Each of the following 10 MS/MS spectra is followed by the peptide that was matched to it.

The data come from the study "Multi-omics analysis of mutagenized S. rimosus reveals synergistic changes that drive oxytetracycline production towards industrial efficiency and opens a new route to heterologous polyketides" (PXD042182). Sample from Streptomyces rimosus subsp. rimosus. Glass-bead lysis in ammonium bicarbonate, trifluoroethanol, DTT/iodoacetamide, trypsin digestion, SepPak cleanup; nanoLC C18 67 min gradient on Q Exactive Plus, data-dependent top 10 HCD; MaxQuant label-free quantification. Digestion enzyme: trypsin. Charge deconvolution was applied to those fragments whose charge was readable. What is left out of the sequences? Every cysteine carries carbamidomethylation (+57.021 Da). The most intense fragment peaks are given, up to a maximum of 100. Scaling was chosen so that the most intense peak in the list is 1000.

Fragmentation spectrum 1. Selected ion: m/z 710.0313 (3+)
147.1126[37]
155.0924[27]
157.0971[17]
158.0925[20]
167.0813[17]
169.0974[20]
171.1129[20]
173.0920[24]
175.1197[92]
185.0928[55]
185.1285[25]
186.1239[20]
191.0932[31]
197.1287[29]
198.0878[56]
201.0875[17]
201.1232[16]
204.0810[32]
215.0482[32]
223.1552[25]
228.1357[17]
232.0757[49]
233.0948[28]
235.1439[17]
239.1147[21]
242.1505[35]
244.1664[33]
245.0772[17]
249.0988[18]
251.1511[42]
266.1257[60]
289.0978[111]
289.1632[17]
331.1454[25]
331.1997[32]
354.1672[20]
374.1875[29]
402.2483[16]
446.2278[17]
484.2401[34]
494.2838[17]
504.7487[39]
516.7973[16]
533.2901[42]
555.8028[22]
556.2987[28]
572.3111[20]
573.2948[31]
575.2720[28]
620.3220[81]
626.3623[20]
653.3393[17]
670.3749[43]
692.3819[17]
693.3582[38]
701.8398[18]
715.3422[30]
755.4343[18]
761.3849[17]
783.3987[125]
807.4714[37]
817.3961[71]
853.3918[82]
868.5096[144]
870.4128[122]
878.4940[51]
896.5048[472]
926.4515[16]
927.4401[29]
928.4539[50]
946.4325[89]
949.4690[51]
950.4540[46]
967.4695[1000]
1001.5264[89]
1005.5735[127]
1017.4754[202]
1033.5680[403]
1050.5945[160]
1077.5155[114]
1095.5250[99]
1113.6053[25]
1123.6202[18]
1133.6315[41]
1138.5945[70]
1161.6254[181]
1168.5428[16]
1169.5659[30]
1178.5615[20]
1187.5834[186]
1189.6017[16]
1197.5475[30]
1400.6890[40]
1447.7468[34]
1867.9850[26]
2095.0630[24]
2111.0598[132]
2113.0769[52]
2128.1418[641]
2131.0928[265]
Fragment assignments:
y8: 967.4695
b8: 896.5048
b9: 1033.5680
b10: 1161.6254
a8: 868.5096
a9: 1005.5735
y7: 870.4128
y9-H2O: 1077.5155
y9: 1095.5250
y1: 175.1197
y7-NH3: 853.3918
y5: 620.3220
int. HQ: 266.1257
int. PS: 185.0928
y8-H2O: 949.4690
b8-H2O: 878.4940
y8-NH3: 950.4540
int. IH: 251.1511
y4: 533.2901
a10: 1133.6315
y8++: 484.2401
a2: 233.0948
y16: 1867.9850
int. IH-CO: 223.1552
b10-H2O++: 572.3111
y1-NH3: 158.0925
int. IN: 228.1357
int. GV: 157.0971
int. PS-H2O: 167.0813
y2: 289.1632
y3: 402.2483
Best candidate: EMGVRPLIHQPSYSMINR
How sure: confident, 99%
Modified residues: none
Mass error: +0.2 ppm
Explained intensity: 49%
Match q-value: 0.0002
Measured neutral mass: 2127.072 Da

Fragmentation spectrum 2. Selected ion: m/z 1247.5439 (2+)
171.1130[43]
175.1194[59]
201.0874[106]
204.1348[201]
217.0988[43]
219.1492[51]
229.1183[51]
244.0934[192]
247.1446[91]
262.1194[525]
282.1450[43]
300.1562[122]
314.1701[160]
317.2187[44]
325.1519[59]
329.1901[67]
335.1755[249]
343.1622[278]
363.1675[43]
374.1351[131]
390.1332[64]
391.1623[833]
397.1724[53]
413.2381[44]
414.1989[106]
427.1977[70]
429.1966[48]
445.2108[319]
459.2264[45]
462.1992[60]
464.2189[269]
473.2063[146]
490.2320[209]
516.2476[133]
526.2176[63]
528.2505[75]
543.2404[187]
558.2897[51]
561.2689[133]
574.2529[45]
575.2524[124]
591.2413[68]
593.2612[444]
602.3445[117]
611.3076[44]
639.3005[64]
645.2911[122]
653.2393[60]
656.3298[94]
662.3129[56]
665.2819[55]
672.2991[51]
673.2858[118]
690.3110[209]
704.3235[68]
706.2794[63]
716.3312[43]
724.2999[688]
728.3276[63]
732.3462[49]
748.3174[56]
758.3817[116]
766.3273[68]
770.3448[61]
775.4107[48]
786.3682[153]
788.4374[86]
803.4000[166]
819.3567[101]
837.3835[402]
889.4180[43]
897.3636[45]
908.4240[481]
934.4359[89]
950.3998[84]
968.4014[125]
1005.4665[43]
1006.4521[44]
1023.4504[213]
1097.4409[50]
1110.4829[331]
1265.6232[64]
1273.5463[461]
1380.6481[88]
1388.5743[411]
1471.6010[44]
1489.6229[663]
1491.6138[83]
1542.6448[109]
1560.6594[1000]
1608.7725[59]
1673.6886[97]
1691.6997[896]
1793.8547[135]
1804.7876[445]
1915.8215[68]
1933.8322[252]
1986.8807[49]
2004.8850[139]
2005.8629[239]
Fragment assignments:
y14: 1560.6594
y15: 1691.6997
b3: 391.1623
y6: 724.2999
y13: 1489.6229
b2: 262.1194
y8: 908.4240
y11: 1273.5463
y16: 1804.7876
y5: 593.2612
y12: 1388.5743
y7: 837.3835
y10: 1110.4829
int. AELM: 445.2108
int. NEV: 343.1622
y4: 464.2189
y17: 1933.8322
y3: 335.1755
y9: 1023.4504
b4: 490.2320
b6: 690.3110
y2: 204.1348
int. NE: 244.0934
b7: 803.4000
int. AEL: 314.1701
b7-NH3: 786.3682
b4-NH3: 473.2063
b5: 561.2689
b3-NH3: 374.1351
y5-H2O: 575.2524
int. EVA: 300.1562
b6-NH3: 673.2858
y14-H2O: 1542.6448
int. NEVA: 414.1989
int. AE: 201.0874
y15-H2O: 1673.6886
b8: 934.4359
y17-H2O: 1915.8215
int. MEE: 390.1332
int. NEV-H2O: 325.1519
a6: 662.3129
int. EV: 229.1183
b6-H2O: 672.2991
int. EVAE: 429.1966
int. VAEL: 413.2381
y13-H2O: 1471.6010
a3: 363.1675
b9: 1005.4665
int. VA: 171.1130
int. EVA-H2O: 282.1450
Best candidate: FNEVAELMATDYSDALMEEMGK
How sure: confident, 99%
Modified residues: none
Mass error: -0.7 ppm
Explained intensity: 76%
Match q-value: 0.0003
Measured neutral mass: 2493.073 Da

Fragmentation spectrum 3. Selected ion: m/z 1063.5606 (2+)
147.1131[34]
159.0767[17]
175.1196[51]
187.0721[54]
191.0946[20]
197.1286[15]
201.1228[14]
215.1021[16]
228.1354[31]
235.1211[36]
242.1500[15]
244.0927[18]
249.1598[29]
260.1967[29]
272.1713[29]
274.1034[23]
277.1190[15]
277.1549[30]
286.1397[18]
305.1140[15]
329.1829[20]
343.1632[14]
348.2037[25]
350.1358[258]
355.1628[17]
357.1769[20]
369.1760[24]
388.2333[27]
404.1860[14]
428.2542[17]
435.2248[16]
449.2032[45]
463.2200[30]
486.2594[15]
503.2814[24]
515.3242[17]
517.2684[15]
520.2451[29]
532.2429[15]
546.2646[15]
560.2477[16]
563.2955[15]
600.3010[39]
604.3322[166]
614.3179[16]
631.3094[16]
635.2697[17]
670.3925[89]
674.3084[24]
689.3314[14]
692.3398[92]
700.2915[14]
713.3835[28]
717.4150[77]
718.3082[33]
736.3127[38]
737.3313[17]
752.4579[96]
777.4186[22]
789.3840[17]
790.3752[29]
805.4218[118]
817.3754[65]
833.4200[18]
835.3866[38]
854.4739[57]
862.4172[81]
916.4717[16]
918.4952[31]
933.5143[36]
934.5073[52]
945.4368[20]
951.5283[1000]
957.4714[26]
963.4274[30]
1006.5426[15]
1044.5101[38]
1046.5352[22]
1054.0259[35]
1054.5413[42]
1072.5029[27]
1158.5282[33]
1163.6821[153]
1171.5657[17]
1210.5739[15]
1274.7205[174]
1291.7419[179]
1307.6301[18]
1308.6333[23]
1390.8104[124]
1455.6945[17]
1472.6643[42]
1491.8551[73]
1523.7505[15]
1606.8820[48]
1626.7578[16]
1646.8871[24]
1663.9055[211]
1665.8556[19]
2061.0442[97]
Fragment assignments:
y8: 951.5283
b3: 350.1358
y15: 1663.9055
y11: 1291.7419
y11-NH3: 1274.7205
y5: 604.3322
y10: 1163.6821
y12: 1390.8104
int. PHITNE: 692.3398
y6: 717.4150
y13: 1491.8551
b8-H2O: 817.3754
y7: 854.4739
b2: 187.0721
y8-NH3: 934.5073
y14: 1606.8820
int. YLGD: 449.2032
b10-H2O: 1044.5101
b7: 736.3127
b8: 835.3866
int. PH: 235.1211
y8-H2O: 933.5143
y1: 147.1131
b7-H2O: 718.3082
int. VQ: 228.1354
int. YL: 277.1549
b4: 463.2200
int. YL-CO: 249.1598
y2: 260.1967
b5: 520.2451
int. IPH: 348.2037
y4: 503.2814
y15-NH3: 1646.8871
int. GDT: 274.1034
b9-H2O: 945.4368
int. TVQ: 329.1829
int. NEI: 357.1769
int. LGD: 286.1397
int. NE: 244.0927
int. TVQV: 428.2542
b6: 635.2697
a2: 159.0767
a4: 435.2248
y4-NH3: 486.2594
int. PHITN: 563.2955
int. TV: 201.1228
Best candidate: GEYLGDTVQVIPHITNEIK
How sure: confident, 99%
Modified residues: none
Mass error: +0.5 ppm
Explained intensity: 70%
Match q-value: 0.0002
Measured neutral mass: 2125.107 Da

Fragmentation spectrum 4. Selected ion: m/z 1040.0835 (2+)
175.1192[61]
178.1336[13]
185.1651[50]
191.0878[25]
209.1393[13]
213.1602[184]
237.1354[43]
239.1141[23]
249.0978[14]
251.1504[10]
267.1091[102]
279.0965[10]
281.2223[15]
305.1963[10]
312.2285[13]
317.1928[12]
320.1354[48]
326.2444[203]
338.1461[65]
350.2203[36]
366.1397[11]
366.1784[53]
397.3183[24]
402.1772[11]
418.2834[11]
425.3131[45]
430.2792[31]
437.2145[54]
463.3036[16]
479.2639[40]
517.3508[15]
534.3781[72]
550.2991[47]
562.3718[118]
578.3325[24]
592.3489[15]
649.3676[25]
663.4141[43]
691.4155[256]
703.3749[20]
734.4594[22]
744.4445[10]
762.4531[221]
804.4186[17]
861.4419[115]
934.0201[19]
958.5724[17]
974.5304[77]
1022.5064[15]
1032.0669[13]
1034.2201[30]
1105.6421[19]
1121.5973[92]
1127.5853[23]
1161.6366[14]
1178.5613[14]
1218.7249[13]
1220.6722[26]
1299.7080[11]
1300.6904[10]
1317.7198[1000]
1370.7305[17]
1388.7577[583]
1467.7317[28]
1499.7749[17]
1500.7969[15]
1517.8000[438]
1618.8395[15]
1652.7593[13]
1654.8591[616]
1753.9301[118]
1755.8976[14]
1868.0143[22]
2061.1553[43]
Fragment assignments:
y13: 1317.7198
y16: 1654.8591
y14: 1388.7577
y15: 1517.8000
b6: 691.4155
b7: 762.4531
b3: 326.2444
b2: 213.1602
b5: 562.3718
y17: 1753.9301
y9: 861.4419
int. HE: 267.1091
y11: 1121.5973
y10: 974.5304
a5: 534.3781
int. HEA: 338.1461
y1: 175.1192
int. VHEA: 437.2145
int. VHE: 366.1784
a2: 185.1651
int. HEA-H2O: 320.1354
b4: 425.3131
int. VH: 237.1354
int. IVHE: 479.2639
int. IVH: 350.2203
y4: 430.2792
y12: 1220.6722
a4: 397.3183
int. HE-CO: 239.1141
a7: 734.4594
y7: 703.3749
b10: 1105.6421
y8: 804.4186
b9: 958.5724
int. HE-H2O: 249.0978
int. VIV: 312.2285
b11: 1218.7249
int. VH-CO: 209.1393
y3: 317.1928
y13-H2O: 1299.7080
y13-NH3: 1300.6904
b7-H2O: 744.4445
Best candidate: LVIVHEAPVFLGTGSEIAAR
How sure: confident, 99%
Modified residues: none
Mass error: +0.0 ppm
Explained intensity: 89%
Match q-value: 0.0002
Measured neutral mass: 2078.152 Da

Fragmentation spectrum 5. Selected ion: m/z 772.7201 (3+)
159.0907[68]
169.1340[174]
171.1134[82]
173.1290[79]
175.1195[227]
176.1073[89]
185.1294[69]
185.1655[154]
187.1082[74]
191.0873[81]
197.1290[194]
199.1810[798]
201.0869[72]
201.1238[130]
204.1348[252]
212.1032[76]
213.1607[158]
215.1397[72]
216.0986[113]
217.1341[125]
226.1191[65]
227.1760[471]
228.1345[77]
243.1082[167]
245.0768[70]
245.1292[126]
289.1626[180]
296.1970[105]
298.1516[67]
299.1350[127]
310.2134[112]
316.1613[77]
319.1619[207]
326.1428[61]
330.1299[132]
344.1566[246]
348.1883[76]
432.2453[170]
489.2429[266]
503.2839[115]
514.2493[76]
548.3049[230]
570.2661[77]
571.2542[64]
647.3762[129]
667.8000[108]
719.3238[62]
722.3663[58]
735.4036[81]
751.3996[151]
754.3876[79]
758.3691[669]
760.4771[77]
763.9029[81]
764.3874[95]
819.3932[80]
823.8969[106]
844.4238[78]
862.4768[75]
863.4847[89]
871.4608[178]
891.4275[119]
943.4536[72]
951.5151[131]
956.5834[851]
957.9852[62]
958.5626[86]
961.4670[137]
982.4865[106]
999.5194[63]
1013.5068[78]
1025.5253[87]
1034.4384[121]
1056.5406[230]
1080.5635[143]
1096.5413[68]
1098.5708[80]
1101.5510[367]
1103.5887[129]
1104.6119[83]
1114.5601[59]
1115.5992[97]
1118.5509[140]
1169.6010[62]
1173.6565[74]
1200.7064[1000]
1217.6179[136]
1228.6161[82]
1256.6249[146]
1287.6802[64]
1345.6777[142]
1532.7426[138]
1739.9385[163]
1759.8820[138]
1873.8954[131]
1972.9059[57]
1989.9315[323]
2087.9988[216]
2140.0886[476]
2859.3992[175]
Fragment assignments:
y7: 758.3691
y8: 871.4608
y10-H2O: 1080.5635
y2-NH3: 201.1238
b10: 1034.4384
y9-NH3: 982.4865
y10: 1098.5708
b2: 245.0768
y9: 999.5194
y11: 1169.6010
Best candidate: EDLAGQGYEAIAVQLPNAEEAK
How sure: fairly confident, 90%
Modified residues: none
Mass error: +4.5 ppm
Explained intensity: 10%
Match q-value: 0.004
Measured neutral mass: 2315.138 Da

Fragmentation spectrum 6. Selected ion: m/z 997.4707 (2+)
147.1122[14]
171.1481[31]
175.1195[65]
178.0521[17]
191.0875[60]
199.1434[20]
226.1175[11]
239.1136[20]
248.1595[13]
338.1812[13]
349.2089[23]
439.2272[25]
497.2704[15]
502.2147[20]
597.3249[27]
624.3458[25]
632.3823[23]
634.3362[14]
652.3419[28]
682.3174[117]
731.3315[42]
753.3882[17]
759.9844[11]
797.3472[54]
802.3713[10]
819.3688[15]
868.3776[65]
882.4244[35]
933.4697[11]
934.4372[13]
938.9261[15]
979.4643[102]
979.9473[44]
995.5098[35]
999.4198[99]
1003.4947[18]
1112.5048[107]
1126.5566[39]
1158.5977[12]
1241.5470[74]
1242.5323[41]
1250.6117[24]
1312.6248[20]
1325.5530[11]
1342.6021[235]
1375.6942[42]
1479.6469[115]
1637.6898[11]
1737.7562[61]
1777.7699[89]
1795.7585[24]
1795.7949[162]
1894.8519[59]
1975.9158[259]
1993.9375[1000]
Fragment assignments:
prec: 1993.9375
y11: 1342.6021
y16: 1795.7949
y5: 682.3174
y12: 1479.6469
y9: 1112.5048
y8: 999.4198
y16-H2O: 1777.7699
y10: 1241.5470
y1: 175.1195
y7: 868.3776
y17: 1894.8519
y6: 797.3472
y12-H2O++: 731.3315
b11: 1126.5566
b10: 995.5098
b9: 882.4244
a2: 171.1481
b7: 652.3419
a7: 624.3458
y3: 439.2272
int. TH: 239.1136
b13: 1312.6248
b2: 199.1434
b8: 753.3882
b6-H2O: 497.2704
y14++: 819.3688
y17-H2O++: 938.9261
b7-H2O: 634.3362
y2: 338.1812
y11-NH3: 1325.5530
y14: 1637.6898
Best candidate: VVGTGTHTELMADNETYR
How sure: confident, 99%
Modified residues: none
Mass error: +2.9 ppm
Explained intensity: 75%
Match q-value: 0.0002
Measured neutral mass: 1992.927 Da

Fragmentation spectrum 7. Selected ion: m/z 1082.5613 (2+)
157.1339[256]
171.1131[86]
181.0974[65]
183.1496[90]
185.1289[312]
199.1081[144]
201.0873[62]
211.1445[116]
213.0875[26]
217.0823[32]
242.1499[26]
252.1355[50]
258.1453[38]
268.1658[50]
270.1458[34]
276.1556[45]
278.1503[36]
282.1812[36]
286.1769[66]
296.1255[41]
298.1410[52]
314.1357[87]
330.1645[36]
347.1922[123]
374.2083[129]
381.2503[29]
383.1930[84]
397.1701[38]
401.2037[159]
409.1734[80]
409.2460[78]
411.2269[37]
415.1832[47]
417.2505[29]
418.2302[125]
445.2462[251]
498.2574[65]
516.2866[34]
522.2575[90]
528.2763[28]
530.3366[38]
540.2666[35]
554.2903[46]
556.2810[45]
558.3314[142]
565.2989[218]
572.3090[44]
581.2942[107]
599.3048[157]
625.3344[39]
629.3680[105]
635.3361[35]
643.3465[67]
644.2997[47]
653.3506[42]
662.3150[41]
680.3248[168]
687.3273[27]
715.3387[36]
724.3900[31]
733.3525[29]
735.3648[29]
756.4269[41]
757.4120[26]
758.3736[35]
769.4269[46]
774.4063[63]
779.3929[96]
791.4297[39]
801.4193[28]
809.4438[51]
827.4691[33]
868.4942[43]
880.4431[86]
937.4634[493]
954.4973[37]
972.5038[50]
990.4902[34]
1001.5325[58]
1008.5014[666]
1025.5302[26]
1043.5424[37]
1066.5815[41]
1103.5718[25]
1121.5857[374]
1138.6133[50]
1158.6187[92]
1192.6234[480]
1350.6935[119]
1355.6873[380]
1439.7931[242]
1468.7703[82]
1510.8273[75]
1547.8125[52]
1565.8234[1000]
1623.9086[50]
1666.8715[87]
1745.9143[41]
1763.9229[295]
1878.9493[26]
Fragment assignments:
y15: 1565.8234
y10: 1008.5014
y9: 937.4634
y12: 1192.6234
y13: 1355.6873
y11: 1121.5857
b2: 185.1289
y17: 1763.9229
a2: 157.1339
int. PLYA: 445.2462
y5: 565.2989
y6: 680.3248
b4: 401.2037
b6: 599.3048
int. PT: 199.1081
int. PLYAI: 558.3314
int. PLY: 374.2083
y4: 418.2302
y3: 347.1922
int. PL: 211.1445
b6-H2O: 581.2942
int. PLYAIA: 629.3680
y7: 779.3929
int. PL-CO: 183.1496
y16: 1666.8715
int. TDP: 314.1357
int. PT-CO: 171.1131
y8: 880.4431
b4-H2O: 383.1930
y14: 1468.7703
int. PTPL: 409.2460
int. PTPLYA: 643.3465
b3: 286.1769
int. PT-H2O: 181.0974
b5: 498.2574
y15-H2O++: 774.4063
int. AE: 201.0873
y15-H2O: 1547.8125
b8: 809.4438
b3-H2O: 268.1658
b11-H2O: 1138.6133
b9: 972.5038
int. TDPT: 415.1832
y2: 276.1556
int. PTPLY: 572.3090
int. TDP-H2O: 296.1255
y6-H2O: 662.3150
y17-H2O: 1745.9143
b8-H2O: 791.4297
y2-H2O: 258.1453
b10: 1043.5424
b9-H2O: 954.4973
y3-NH3: 330.1645
int. TD: 217.0823
y18: 1878.9493
int. IAG: 242.1499
int. DP: 213.0875
b10-H2O: 1025.5302
y11-H2O: 1103.5718
Best candidate: ALTDPTPLYAIAGTVDFAAEK
How sure: confident, 99%
Modified residues: none
Mass error: -0.9 ppm
Explained intensity: 80%
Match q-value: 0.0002
Measured neutral mass: 2163.108 Da

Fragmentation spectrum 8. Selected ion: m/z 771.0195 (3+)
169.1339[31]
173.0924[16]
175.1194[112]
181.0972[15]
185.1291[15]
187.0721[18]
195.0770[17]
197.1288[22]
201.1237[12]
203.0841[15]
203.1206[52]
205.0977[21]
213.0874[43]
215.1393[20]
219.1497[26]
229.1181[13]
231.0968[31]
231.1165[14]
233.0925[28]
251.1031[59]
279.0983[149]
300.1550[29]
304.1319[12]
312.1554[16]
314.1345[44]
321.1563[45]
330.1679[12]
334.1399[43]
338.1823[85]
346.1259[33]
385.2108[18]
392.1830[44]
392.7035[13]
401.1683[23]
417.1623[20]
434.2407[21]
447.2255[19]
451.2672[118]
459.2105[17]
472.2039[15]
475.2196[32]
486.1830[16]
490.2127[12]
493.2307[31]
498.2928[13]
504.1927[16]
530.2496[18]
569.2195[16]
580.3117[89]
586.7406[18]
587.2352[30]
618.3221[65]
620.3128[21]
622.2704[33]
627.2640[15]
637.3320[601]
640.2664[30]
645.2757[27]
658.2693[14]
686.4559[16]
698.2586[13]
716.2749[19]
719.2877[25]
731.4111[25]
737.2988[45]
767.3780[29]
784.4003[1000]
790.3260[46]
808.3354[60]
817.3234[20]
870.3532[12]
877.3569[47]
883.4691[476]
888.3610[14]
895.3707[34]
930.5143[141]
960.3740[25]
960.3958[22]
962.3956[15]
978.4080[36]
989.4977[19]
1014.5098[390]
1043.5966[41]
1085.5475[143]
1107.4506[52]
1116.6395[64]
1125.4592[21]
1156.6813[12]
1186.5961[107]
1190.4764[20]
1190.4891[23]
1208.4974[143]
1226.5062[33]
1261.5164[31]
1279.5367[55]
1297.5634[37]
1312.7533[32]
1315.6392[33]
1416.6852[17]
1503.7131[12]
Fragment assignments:
y6: 784.4003
y5: 637.3320
y7: 883.4691
y8: 1014.5098
b2: 279.0983
y9: 1085.5475
b11-H2O: 1208.4974
y3: 451.2672
y1: 175.1194
y10: 1186.5961
y4: 580.3117
y2: 338.1823
b7: 808.3354
a2: 251.1031
b12-H2O: 1279.5367
b10-H2O: 1107.4506
int. MV-CO: 203.1206
b8-H2O: 877.3569
b7-H2O: 790.3260
b6: 737.2988
y2-NH3: 321.1563
b3: 392.1830
int. FGE: 334.1399
int. TE-H2O: 213.0874
b9-H2O: 978.4080
b8: 895.3707
y11: 1315.6392
int. TED: 346.1259
b11: 1226.5062
b5: 622.2704
b4-H2O: 475.2196
int. TE: 231.0968
b4: 493.2307
int. GEL: 300.1550
y6-NH3: 767.3780
b6-H2O: 719.2877
int. LT-H2O: 197.1288
b10: 1125.4592
int. FG: 205.0977
y3-NH3: 434.2407
int. LT: 215.1393
int. TEDA: 417.1623
int. FGEL: 447.2255
int. DA: 187.0721
y12: 1416.6852
int. DLTE: 459.2105
int. DLT-H2O: 312.1554
int. TA: 173.0924
int. AM: 203.0841
int. MV: 231.1165
y6++: 392.7035
int. DL: 229.1181
y13: 1503.7131
int. DL-CO: 201.1237
int. DLT: 330.1679
int. TAM: 304.1319
Best candidate: YDLTEDASTETAMVFGELYR
How sure: confident, 99%
Modified residues: none
Mass error: +0.2 ppm
Explained intensity: 80%
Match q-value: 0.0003
Measured neutral mass: 2310.037 Da

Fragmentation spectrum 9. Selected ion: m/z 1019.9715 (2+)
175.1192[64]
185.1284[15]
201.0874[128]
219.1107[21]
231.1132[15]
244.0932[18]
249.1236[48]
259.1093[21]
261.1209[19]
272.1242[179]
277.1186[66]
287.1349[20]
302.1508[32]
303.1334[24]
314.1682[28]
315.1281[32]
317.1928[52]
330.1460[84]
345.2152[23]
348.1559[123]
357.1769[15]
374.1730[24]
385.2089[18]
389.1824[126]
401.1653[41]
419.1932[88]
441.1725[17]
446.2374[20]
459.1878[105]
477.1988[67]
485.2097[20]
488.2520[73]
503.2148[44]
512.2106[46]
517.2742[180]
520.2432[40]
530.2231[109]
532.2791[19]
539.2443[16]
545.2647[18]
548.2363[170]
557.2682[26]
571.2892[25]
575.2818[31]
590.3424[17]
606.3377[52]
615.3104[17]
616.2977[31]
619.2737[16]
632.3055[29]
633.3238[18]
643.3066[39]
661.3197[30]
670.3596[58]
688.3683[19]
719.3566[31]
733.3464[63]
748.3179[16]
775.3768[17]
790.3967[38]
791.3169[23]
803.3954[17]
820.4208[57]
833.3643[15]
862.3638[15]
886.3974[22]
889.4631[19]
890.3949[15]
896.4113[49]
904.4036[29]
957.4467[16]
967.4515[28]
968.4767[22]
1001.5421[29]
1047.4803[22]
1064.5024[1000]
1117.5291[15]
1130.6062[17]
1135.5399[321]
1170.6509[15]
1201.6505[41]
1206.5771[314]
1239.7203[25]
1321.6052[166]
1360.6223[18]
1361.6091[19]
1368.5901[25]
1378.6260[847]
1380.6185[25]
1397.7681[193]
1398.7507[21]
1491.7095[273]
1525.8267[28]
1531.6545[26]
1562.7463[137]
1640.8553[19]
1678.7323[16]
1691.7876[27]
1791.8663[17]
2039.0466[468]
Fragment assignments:
y10: 1064.5024
y14: 1378.6260
y11: 1135.5399
y12: 1206.5771
y15: 1491.7095
y5: 517.2742
int. AEA: 272.1242
b5: 548.2363
y13: 1321.6052
y16: 1562.7463
int. AE: 201.0874
b3: 348.1559
b5-H2O: 530.2231
b4-H2O: 459.1878
int. FAEA: 419.1932
b3-H2O: 330.1460
b4: 477.1988
b2: 277.1186
y1: 175.1192
y7: 733.3464
y3: 317.1928
y8: 896.4113
a2: 249.1236
a5: 520.2432
b6-H2O: 643.3066
int. GDAA: 315.1281
b6: 661.3197
b9: 904.4036
y6: 632.3055
y9: 967.4515
y17: 1691.7876
y10-NH3: 1047.4803
b9-H2O: 886.3974
b2-H2O: 259.1093
y4: 446.2374
y14-NH3: 1361.6091
int. GDA: 244.0932
a6: 633.3238
int. AEAI: 385.2089
y14-H2O: 1360.6223
int. PAYTDA: 619.2737
y11-H2O: 1117.5291
int. AIGD: 357.1769
b8: 833.3643
int. AI: 185.1284
Best candidate: EFAEAIGDAAPAYTDAEAAR
How sure: confident, 99%
Modified residues: none
Mass error: +0.2 ppm
Explained intensity: 70%
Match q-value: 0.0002
Measured neutral mass: 2037.928 Da

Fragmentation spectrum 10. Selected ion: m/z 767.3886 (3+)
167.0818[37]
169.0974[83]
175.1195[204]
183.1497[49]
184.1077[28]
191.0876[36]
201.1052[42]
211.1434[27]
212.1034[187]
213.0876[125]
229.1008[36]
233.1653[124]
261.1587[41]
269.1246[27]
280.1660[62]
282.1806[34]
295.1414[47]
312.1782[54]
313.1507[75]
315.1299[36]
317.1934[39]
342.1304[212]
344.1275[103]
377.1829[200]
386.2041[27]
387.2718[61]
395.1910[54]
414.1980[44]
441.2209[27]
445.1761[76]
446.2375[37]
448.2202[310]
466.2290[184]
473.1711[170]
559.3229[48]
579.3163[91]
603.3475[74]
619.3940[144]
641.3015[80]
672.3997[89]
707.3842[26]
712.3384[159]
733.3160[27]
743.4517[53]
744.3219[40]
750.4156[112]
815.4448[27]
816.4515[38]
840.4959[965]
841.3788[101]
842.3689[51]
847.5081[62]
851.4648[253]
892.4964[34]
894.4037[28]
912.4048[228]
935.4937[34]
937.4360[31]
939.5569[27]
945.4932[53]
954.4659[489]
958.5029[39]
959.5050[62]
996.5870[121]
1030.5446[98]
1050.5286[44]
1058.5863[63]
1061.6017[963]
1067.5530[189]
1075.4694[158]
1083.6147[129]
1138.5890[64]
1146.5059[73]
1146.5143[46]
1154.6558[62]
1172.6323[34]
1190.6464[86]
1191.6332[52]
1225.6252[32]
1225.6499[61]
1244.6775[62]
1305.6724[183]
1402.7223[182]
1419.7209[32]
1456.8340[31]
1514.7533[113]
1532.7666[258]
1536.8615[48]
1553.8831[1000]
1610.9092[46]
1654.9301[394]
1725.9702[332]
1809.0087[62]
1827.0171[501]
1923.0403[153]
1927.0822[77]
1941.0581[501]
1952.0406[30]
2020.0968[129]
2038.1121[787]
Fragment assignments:
y8: 840.4959
b11: 912.4048
y1: 175.1195
b12: 1075.4694
y11: 1083.6147
y10: 996.5870
b10: 841.3788
y6: 672.3997
b13: 1146.5059
y12: 1154.6558
y5++: 280.1660
y7: 743.4517
y5: 559.3229
b5: 414.1980
b9: 744.3219
y3: 317.1934
y4: 446.2375
b4: 315.1299
b11-H2O: 894.4037
a5: 386.2041
y9: 939.5569
Best candidate: AGADVGGTDPAYAASGVPALIEAAR
How sure: confident, 99%
Modified residues: none
Mass error: -0.2 ppm
Explained intensity: 19%
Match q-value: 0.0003
Measured neutral mass: 2299.144 Da